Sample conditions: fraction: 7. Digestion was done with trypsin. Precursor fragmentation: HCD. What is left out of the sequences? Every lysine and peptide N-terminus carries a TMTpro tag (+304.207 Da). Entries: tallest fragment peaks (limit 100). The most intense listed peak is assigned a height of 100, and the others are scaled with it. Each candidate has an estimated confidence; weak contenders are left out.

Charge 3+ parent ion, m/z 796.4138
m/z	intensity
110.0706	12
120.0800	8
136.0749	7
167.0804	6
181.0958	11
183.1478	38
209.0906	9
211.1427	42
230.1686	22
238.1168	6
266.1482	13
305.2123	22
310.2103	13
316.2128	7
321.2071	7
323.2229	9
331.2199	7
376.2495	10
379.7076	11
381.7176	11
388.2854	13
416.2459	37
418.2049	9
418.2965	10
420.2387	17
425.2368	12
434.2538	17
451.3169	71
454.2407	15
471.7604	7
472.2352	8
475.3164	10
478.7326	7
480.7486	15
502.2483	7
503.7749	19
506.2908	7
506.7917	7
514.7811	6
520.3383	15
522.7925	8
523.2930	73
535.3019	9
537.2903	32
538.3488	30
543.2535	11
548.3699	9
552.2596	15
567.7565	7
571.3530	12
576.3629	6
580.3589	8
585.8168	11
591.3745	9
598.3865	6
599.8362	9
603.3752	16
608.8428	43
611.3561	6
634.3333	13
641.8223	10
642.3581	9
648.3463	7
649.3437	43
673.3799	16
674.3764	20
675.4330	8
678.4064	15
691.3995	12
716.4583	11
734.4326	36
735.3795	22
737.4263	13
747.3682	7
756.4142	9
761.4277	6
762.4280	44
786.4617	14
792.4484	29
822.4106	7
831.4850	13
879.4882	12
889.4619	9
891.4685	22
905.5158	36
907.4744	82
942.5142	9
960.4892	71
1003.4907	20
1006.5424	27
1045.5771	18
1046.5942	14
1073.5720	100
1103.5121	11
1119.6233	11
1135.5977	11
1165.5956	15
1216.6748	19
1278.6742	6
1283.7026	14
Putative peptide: DPGVITYDLPT[Phospho]PPGEK (firm)
Elemental formula: C93[13C]14H170N19[15N]4O35P
Calculated monoisotopic mass: 2386.2318 Da
Precursor error: -5.1 ppm
Share of listed intensity explained: 16%
Cleavages seen: 9 of 15
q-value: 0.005
Precursor neutral mass: 2386.220 Da
Residues the ladder does not order: P2-V4, T6-D8, P10-T11, P13-G14
Marked peaks:
* 451.3169 = y(1)
* 580.3589 = y(2)
* 734.4326 = y(4)
* 831.4850 = y(5)
* 416.2459 = y(5)²⁺
* 420.2387 = b(1)
* 673.3799 = b(4)
* 786.4617 = b(5)
* 1165.5956 = b(8)
* 1278.6742 = b(9)
* 506.2908 = y(7)-H3PO4²⁺
* 136.0749 = imm Y
* 305.2123 = intact tag
* 506.7917 = y(7)-H3PO4²⁺ iso1